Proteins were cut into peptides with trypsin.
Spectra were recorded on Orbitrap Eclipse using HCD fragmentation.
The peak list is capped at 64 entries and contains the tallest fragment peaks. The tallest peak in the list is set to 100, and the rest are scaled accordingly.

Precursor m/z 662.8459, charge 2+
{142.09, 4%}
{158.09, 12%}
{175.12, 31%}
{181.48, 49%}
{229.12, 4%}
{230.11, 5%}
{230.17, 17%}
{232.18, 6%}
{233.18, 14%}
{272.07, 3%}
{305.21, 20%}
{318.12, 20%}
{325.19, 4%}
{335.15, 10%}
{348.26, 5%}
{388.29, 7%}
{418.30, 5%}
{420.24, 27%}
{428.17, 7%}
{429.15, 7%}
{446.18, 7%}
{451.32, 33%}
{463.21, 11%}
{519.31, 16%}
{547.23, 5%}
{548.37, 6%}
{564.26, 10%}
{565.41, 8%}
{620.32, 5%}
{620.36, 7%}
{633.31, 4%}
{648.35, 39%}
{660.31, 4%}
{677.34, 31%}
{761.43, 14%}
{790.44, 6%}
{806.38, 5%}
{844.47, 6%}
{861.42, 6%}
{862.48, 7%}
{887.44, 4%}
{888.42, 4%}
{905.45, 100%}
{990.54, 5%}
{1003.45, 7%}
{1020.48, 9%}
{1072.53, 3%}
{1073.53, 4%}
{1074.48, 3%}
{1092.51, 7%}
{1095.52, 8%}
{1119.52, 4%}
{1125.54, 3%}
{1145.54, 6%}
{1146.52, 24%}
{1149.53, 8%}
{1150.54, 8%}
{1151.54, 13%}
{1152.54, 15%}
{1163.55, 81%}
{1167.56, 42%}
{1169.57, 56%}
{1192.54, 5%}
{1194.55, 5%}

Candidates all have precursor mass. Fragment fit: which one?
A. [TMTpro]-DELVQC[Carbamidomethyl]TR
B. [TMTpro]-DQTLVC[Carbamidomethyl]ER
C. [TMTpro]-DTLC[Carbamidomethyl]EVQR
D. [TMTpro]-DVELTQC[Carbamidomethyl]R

The answer is D. b and y ions matched in the spectrum: 5 for A, 3 for B, 3 for C and 13 for D.

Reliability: firm, 99%
Fragment matches:
ion	m/z
y1-NH3	158.09
y1	175.12
VE internal	229.12
TQ internal	230.11
tag ion	305.21
y2-NH3	318.12
y2	335.15
b1	420.24
y3-NH3	446.18
y3	463.21
b2	519.31
y4-NH3	547.23
y4	564.26
a3	620.36
b3	648.35
y5-NH3	660.31
y5	677.34
b4	761.43
y6	806.38
b5-H2O	844.47
b5	862.48
y7-H2O	887.44
y7-NH3	888.42
y7	905.45
b6	990.54